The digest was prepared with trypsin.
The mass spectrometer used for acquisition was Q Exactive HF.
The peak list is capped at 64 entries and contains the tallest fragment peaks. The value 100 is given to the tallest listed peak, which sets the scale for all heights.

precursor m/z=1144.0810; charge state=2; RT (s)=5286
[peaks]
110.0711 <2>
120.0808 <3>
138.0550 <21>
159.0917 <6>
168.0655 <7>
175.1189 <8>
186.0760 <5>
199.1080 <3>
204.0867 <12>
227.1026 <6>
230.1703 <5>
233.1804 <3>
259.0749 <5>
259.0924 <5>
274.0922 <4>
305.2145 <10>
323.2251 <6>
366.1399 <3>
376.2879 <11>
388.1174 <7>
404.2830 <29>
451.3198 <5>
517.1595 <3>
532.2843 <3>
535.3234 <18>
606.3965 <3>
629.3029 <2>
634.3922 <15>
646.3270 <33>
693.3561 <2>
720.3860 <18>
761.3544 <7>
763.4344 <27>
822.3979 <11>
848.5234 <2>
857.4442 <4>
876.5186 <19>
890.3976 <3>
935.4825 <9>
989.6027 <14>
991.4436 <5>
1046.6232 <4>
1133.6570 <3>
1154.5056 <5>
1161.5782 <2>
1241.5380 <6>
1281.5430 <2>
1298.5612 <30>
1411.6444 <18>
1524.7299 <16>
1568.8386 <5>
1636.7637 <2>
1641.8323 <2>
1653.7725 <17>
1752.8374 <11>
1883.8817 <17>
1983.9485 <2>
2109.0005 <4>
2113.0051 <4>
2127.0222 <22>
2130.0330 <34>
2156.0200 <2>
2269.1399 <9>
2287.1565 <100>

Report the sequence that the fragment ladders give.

Precursor m/z 1144.0810, charge 2+, neutral mass 2286.147 Da.

y ions read from the C-terminal end; the starting point is water plus a proton (19.018):
y1 175.1189: +156.1011 = R
y? 532.2843: +357.1654 = a stretch that the mass alone does not identify
y? 646.3270: +114.0427 = N
y? 761.3544: +115.0274 = D
y? 890.3976: +129.0432 = E
y? 991.4436: +101.0460 = T
y? 1154.5056: +163.0620 = Y
y? 1241.5380: +87.0324 = S
y? 1298.5612: +57.0232 = G
y? 1411.6444: +113.0832 = L/I
y? 1524.7299: +113.0855 = L/I
y? 1653.7725: +129.0426 = E
y? 1752.8374: +99.0649 = V
y? 1883.8817: +131.0443 = M
Subtract the last y ion from the whole peptide (MH+): 403.27 = V with the terminal +304.21

The b ions, taken from the N-terminus, build up from a proton (1.007):
b1 404.2830: +403.2757 = V with the terminal +304.21
b2 535.3234: +131.0404 = M
b3 634.3922: +99.0688 = V
b4 763.4344: +129.0422 = E
b5 876.5186: +113.0842 = L/I
b6 989.6027: +113.0841 = L/I
b7 1046.6232: +57.0205 = G
b8 1133.6570: +87.0338 = S
b? 1641.8323: +508.1753 = a stretch that the mass alone does not identify

Together the steps give [TMTpro]-VMVELLGSYTEDN<gap 357.1654>R, with each open stretch written as its mass. I and L are not distinguished.

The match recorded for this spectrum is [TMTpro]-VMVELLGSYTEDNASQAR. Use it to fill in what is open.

The gap of 357.1654 is ASQA, calculated 357.165.
Calculated mass 2286.149 Da; observed 2286.147 Da.

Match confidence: confident
Identified fragments: {"2287.1565": "precursor", "646.3270": "y6", "1298.5612": "y12", "404.2830": "b1", "763.4344": "b4", "876.5186": "b5", "535.3234": "b2", "1411.6444": "y13", "1653.7725": "y15", "1883.8817": "y17", "1524.7299": "y14", "634.3922": "b3", "989.6027": "b6", "1752.8374": "y16", "376.2879": "a1", "305.2145": "whole tag", "175.1189": "y1", "761.3544": "y7", "1241.5380": "y11", "991.4436": "y9", "1154.5056": "y10", "1046.6232": "b7", "606.3965": "a3", "890.3976": "y8", "532.2843": "y5", "1133.6570": "b8", "848.5234": "a5", "629.3029": "y6-NH3", "1641.8323": "b12", "1281.5430": "y12-NH3"}